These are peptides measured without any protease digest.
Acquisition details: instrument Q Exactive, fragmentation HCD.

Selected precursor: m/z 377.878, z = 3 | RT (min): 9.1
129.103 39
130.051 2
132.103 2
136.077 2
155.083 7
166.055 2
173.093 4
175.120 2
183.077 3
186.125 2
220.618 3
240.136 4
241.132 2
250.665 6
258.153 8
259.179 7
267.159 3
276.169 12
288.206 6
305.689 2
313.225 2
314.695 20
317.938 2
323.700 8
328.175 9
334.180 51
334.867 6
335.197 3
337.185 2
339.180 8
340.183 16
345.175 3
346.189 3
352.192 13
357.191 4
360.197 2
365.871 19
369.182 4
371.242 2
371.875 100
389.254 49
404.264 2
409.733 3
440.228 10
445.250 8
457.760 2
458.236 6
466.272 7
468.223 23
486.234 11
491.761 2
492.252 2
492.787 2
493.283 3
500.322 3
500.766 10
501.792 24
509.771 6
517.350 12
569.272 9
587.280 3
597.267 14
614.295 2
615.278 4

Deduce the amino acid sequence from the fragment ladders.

Precursor m/z 377.878 at 3+ works out to 1130.612 Da neutral mass.

y ladder as read from the C-terminus, with water plus a proton (19.018) as the base:
y1 132.103: +113.085 = L/I
y2 288.206: +156.103 = R
y3 389.254: +101.048 = T
y4 517.350: +128.096 = K
What is left from the last y ion to MH+: 614.27 = an unassigned stretch

b ions: N-terminus first, starting mass one proton (1.007):
b 357.191: +356.184 = an unassigned stretch
b 486.234: +129.043 = E
b 615.278: +129.044 = E

So far the sequence reads {356.184}EEKTRL, with masses in place of the unread parts. Any L could be I.

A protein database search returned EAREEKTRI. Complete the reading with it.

EAR accounts for the 356.184 gap (calc. 356.181).
Peptide mass: 1130.604 Da (calculated).

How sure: very high, 99%
Fragment assignments: 132.103 y1, 288.206 y2, 389.254 y3, 517.350 y4, 259.179 y4++, 323.700 y5++, 466.272 y7++, 501.792 y8++, 357.191 b3, 486.234 b4, 615.278 b5, 500.766 b8++, 371.242 y3-H2O, 186.125 y3-H2O++, 500.322 y4-NH3, 250.665 y4-NH3++, 314.695 y5-H2O++, 457.760 y7-NH3++, 492.787 y8-H2O++, 493.283 y8-NH3++, 183.077 b2-H2O, 339.180 b3-H2O, 468.223 b4-H2O, 597.267 b5-H2O, 491.761 b8-H2O++, 492.252 b8-NH3++, 173.093 a2, 458.236 a4, 587.280 a5, 371.875 precursor-H2O+++